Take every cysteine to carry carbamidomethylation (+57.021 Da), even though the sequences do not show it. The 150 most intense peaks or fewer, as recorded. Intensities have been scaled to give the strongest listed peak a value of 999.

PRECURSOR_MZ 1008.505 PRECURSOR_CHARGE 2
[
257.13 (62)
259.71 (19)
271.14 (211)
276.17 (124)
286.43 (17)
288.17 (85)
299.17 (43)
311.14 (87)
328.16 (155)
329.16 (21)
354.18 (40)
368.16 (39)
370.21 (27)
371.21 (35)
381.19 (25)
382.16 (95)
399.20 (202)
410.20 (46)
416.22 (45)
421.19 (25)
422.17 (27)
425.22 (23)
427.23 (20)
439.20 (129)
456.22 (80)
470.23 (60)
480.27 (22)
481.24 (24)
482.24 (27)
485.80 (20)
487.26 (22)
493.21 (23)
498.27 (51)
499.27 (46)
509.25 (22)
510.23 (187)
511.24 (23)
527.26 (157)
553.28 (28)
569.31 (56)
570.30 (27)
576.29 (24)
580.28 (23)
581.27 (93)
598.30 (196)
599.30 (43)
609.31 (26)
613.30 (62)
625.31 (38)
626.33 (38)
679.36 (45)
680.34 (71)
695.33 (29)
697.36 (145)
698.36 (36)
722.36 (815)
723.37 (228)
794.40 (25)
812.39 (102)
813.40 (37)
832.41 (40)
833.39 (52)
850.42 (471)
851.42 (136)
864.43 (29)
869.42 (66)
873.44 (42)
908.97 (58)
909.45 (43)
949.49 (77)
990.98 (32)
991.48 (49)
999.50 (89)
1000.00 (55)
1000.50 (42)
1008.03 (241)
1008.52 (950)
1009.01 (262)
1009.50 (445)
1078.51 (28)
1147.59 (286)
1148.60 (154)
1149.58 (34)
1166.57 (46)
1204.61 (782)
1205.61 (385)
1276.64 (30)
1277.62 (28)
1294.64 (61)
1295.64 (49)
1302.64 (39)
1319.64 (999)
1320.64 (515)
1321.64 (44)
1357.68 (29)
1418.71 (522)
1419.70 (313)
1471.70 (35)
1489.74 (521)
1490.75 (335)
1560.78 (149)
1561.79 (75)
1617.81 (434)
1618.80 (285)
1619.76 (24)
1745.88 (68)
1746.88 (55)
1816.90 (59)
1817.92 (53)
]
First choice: AQAQGAAVDGPTVQPWYTR
How sure: 0.99
Close rivals: -
Modified residues: none
Intensity explained: 74%
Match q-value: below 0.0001
Protein: Glyoxalase family protein (MXAN_6123, Q1CZB5)
Residues: 83-101
Measured neutral mass: 2014.995 Da
Residues whose order the peaks leave open: A1-Q2, P11-T12, W16-Y17, T18-R19
Labelled peaks: y2 = 276.17, y4 = 625.31, y5 = 722.36, y6 = 850.42, y7 = 949.49, y9 = 1147.59, y10 = 1204.61, y11 = 1319.64, y12 = 1418.71, y13 = 1489.74, y14 = 1560.78, y15 = 1617.81, y16 = 1745.88, y16²⁺ = 873.44, y17 = 1816.90, y17²⁺ = 908.97, b3 = 271.14, b4 = 399.20, b5 = 456.22, b6 = 527.26, b7 = 598.30, b8 = 697.36, b9 = 812.39, b10 = 869.42, b13 = 1166.57, b14 = 1294.64, y6-H2O = 832.41, y6-NH3 = 833.39, y16-H2O²⁺ = 864.43, b4-H2O = 381.19, b5-NH3 = 439.20, b6-H2O = 509.25, b6-NH3 = 510.23, b7-H2O = 580.28, b7-NH3 = 581.27, b8-H2O = 679.36, b8-NH3 = 680.34, b14-H2O = 1276.64, b14-NH3 = 1277.62, a6 = 499.27, a7 = 570.30, p-H2O²⁺ = 999.50, int. AQG = 257.13, int. GAAV = 299.17, int. QAQ = 328.16, int. QAQ 13C = 329.16, b7 13C = 599.30, b8 13C = 698.36, y5 13C = 723.37, b9 13C = 813.40, y6 13C = 851.42, p-H2O²⁺ 13C = 1000.00, p-H2O²⁺ 13C2 = 1000.50, y9 13C = 1148.60, y10 13C = 1205.61, b14 13C = 1295.64, y11 13C = 1320.64, y11 13C2 = 1321.64, y12 13C = 1419.70, y13 13C = 1490.75, y14 13C = 1561.79, y16 13C = 1746.88

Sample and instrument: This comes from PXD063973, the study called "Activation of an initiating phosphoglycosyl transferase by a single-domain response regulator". Organism(s): Myxococcus xanthus DK 1622. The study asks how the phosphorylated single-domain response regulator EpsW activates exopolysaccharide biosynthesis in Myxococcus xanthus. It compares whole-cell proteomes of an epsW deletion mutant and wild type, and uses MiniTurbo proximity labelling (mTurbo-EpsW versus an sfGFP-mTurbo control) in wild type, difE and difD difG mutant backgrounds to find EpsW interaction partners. The sample: strain: DK1622 background; material: cells. Proteins were digested with trypsin. Fragment spectra were generated by HCD and measured on Orbitrap Exploris 480.